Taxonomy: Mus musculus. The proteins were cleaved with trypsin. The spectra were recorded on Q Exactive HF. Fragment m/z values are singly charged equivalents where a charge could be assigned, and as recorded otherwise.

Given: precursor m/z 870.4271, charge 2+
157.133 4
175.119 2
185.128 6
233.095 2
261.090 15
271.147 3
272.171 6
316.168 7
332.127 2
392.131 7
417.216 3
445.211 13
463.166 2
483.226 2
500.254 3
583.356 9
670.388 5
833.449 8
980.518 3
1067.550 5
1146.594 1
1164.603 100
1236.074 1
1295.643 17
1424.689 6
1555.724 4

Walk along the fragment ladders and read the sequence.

With a charge of 2+, the precursor at m/z 870.4271 amounts to 1738.840 Da as a neutral molecule.

y ions, from the C-terminus, starting at water plus a proton (19.018):
y1 175.119: +156.101 = R
y2 272.171: +97.052 = P
y(n) 583.356: +311.185 = residues not identified by this step
y(n) 670.388: +87.032 = S
y(n) 833.449: +163.061 = Y
y(n) 980.518: +147.069 = F
y(n) 1067.550: +87.032 = S
y(n) 1164.603: +97.053 = P
y(n) 1295.643: +131.040 = M
y(n) 1424.689: +129.046 = E
y(n) 1555.724: +131.035 = M
From the last y ion up to MH+: 184.12 = tentatively A + L/I, order unknown

b series, N-terminal end first, starting from the mass of a proton (1.007):
b2 185.128: +184.121 = tentatively A + L/I, order unknown
b3 316.168: +131.040 = M
b4 445.211: +129.043 = E

The steps fix <gap 184.121>MEMPSFYS<gap 311.185>PR, where a mass stands for residues that they leave open.

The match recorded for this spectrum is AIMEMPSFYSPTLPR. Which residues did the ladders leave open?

- AI: calculated 184.121, observed 184.121
- PTL: calculated 311.185, observed 311.185
Its calculated mass is 1738.842 Da, and the precursor gives 1738.840.

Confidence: 0.99
Annotated peaks: {"157.133": "a2", "175.119": "y1", "185.128": "b2", "233.095": "internal-ME-CO", "261.090": "internal-ME", "272.171": "y2", "316.168": "b3", "392.131": "internal-MEM", "417.216": "a4", "445.211": "b4", "583.356": "y5", "670.388": "y6", "833.449": "y7", "980.518": "y8", "1067.550": "y9", "1146.594": "y10-H2O", "1164.603": "y10", "1295.643": "y11", "1424.689": "y12", "1555.724": "y13"}